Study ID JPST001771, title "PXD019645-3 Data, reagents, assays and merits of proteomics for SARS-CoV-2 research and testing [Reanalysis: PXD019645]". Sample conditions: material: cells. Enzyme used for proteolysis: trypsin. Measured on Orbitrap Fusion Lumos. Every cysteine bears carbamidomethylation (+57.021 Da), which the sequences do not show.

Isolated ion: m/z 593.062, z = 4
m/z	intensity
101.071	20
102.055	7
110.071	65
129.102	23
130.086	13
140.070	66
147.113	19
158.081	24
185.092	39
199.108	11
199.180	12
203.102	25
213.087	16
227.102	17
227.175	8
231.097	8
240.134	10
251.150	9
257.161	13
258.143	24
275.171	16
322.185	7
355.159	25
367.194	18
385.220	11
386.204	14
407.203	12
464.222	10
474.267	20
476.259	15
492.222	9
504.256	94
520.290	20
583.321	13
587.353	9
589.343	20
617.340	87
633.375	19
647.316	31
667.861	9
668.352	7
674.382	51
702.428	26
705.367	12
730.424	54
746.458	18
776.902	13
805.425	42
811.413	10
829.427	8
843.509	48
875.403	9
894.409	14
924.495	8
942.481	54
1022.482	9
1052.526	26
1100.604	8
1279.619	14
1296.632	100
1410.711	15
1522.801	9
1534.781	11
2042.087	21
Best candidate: ETPPTAHLILPEQHMSLAQQK 99%
Modified residues: none
Monoisotopic mass: 2368.2209 Da
Intensity explained: 64%
Measured neutral mass: 2368.219 Da
Residues whose order the peaks leave open: E1-T2, P4-L8, P11-Q13, A18-Q19
Interpreted peaks: 147.11 = y1, 275.17 = y2, 474.27 = y4, 587.35 = y5, 674.38 = y6, 805.43 = y7, 942.48 = y8, 1296.63 = y11, 705.37 = y12^2, 1522.80 = y13, 2042.09 = y18, 231.10 = b2, 129.10 = y1-18, 130.09 = y1-17, 257.16 = y2-18, 258.14 = y2-17, 385.22 = y3-18, 386.20 = y3-17, 1052.53 = y9-18, 1279.62 = y11-17, 213.09 = b2-18, 829.43 = b8-18, 1410.71 = b13-17, 102.06 = a1, 203.10 = a2, 322.19 = int AHL, 355.16 = int PEQ, 367.19 = int PPTA, 407.20 = int PTAH, 492.22 = int PEQH, 504.26 = int PPTAH, 520.29 = int PTAHL, 617.34 = int PPTAHL, 633.38 = int PTAHLI, 101.07 = Imm-Q, 110.07 = Imm-H